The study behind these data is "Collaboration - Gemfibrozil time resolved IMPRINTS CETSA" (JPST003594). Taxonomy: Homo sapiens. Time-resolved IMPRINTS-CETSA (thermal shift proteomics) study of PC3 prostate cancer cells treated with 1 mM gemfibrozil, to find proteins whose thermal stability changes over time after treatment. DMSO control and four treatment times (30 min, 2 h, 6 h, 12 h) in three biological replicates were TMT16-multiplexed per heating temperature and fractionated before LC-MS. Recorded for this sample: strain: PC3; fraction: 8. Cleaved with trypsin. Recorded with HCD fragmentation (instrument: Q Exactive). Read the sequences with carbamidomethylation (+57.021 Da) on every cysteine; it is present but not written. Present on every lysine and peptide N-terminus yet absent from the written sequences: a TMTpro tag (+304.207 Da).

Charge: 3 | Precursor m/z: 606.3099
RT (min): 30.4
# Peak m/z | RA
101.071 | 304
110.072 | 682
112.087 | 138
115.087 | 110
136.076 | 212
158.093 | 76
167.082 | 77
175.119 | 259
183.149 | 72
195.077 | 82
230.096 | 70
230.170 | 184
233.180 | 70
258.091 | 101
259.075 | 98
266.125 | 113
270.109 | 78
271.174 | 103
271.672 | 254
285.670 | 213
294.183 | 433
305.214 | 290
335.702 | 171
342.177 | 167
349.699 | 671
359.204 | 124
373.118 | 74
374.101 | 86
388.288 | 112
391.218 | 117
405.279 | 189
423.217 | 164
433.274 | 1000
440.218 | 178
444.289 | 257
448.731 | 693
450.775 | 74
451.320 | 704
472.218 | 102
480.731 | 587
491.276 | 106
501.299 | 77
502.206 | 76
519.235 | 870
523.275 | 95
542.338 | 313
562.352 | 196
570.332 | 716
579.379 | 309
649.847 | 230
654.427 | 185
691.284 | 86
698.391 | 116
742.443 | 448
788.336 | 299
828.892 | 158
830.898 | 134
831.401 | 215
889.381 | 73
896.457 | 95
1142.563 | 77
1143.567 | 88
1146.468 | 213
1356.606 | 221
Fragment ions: {"175.119": "y1 +R", "359.204": "y3 +PS", "519.235": "y4 +C", "691.284": "y6 +GD", "788.336": "y7 +P", "889.381": "y8 +T", "1146.468": "y10 +PC", "1356.606": "y12 +PL", "649.847": "b9 2+", "158.093": "y1-NH3", "342.177": "y3-NH3", "502.206": "y4-NH3", "271.174": "b2-NH3 2+", "654.427": "b3-NH3", "270.109": "internal-PGD", "373.118": "internal-DCP", "112.087": "imm. R-NH3", "305.214": "intact tag"}
Best hit: RPLPCTPGDCPSR, 99%
Mods: only the fixed ones
Theoretical neutral mass: 1815.9045 Da
Explained intensity: 24%
Bonds covered: 8 of 12
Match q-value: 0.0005
Protein: E3 ubiquitin-protein ligase CBL (CBL, P22681)
Protein's organism: Homo sapiens
Observed mass: 1815.908 Da
Order not shown by the fragments: P2-L3, P4-C5, G8-D9, P11-S12